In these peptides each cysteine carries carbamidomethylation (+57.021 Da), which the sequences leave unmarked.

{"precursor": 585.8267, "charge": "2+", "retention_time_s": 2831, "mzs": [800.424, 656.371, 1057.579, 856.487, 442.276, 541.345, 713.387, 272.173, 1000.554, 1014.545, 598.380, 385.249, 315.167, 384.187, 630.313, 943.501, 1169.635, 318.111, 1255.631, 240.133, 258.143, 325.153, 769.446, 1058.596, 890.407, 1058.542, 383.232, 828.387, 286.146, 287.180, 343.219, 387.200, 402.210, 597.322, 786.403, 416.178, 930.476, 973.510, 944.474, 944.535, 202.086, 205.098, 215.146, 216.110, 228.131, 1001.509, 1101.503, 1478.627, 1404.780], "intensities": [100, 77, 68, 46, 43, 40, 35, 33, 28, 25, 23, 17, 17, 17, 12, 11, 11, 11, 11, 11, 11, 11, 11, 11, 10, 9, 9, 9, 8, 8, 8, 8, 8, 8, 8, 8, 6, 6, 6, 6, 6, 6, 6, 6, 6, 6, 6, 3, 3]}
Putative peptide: LGGSSLDVAVPR [99%]
Modifications: none
Chemical formula: C50H87N15O17
Calculated mass: 1169.6404 Da
Error: -1.4 ppm
Explained intensity: 58%
Bonds covered: 10 of 11
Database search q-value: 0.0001
Observed mass: 1169.639 Da
Matched peaks:
228.131 → b(3)
272.173 → y(2)
315.167 → b(4)
384.187 → b(5)-H2O
442.276 → y(4)
541.345 → y(5)
630.313 → b(7)
656.371 → y(6)
769.446 → y(7)
800.424 → b(9)
856.487 → y(8)
1000.554 → y(10)
1057.579 → y(11)

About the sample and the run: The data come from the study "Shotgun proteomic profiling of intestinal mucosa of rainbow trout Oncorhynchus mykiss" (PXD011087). Species sampled: Oncorhynchus mykiss. Sample conditions: material: posterior intestinal mucosa; treatment: mock exposure (sterile tryptic soya broth); time: 3 days post exposure; extract: FASP tryptic digest. Proteolytic enzyme: trypsin. Measurements were performed with TripleTOF 5600 as the instrument.